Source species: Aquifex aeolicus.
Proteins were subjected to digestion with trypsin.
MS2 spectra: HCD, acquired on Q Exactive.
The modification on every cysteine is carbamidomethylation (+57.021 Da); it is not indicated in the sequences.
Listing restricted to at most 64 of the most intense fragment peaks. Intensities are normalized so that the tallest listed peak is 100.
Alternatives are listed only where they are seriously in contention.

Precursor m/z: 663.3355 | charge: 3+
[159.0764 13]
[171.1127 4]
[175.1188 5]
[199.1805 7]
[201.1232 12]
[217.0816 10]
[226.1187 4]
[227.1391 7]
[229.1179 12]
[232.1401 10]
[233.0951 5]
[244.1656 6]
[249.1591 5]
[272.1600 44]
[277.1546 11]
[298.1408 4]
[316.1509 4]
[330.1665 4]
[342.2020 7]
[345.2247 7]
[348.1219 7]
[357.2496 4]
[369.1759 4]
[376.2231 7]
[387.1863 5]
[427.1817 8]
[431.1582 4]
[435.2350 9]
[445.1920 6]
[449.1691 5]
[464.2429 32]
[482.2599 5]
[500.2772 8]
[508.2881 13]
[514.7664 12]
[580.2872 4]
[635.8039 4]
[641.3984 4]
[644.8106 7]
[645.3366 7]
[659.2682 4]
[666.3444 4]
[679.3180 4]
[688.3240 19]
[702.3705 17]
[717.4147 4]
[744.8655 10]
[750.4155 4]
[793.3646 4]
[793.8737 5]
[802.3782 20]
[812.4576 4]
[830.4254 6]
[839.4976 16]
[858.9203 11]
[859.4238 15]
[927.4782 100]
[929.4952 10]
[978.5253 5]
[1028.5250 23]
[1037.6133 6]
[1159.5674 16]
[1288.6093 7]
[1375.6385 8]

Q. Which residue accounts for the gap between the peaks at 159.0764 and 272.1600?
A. Gap of 113.0836 observed, consistent with residue mass 113.0841 for leucine or isoleucine (L/I).

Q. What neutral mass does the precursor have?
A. 1986.985 Da, from (m/z − 1.00728) × 3.

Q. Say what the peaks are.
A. [(927.4782, "y8+"), (272.1600, "b3+"), (464.2429, "y8++"), (1028.5250, "y9+"), (802.3782, "y14++"), (688.3240, "y12++"), (702.3705, "y6+"), (1159.5674, "y10+"), (859.4238, "y15++ iso1"), (508.2881, "y4+"), (159.0764, "b2+"), (514.7664, "y9++"), (229.1179, "internal-ID"), (201.1232, "internal-LS"), (858.9203, "y15++"), (277.1546, "internal-YL"), (232.1401, "y2+"), (217.0816, "internal-SE"), (744.8655, "y13++"), (1375.6385, "y12+"), (644.8106, "y11++"), (1288.6093, "y11+"), (345.2247, "y3+"), (348.1219, "internal-SEM"), (342.2020, "internal-IID"), (830.4254, "y7+"), (244.1656, "a3+"), (445.1920, "internal-DLSE"), (449.1691, "internal-SEMT"), (175.1188, "y1+"), (233.0951, "internal-MT"), (793.8737, "y14-NH3++"), (249.1591, "internal-YL-CO"), (482.2599, "b5-H2O+"), (171.1127, "internal-GI"), (580.2872, "y10++"), (679.3180, "y12-H2O++"), (316.1509, "internal-DLS"), (226.1187, "internal-PQ"), (635.8039, "y11-H2O++"), (330.1665, "internal-LSE"), (298.1408, "internal-DLS-H2O")]

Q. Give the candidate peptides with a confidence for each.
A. TGIIDLSEMTPQGHYLGR
Match confidence: 99%

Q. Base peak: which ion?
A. The peak at m/z 927.4782 belongs to y8+, i.e. the last 8 residues (PQGHYLGR), charge 1+.

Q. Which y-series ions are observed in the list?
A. y1, y2, y3, y4, y6, y7, y8, y9, y10, y11, y12, y13, y14 and y15.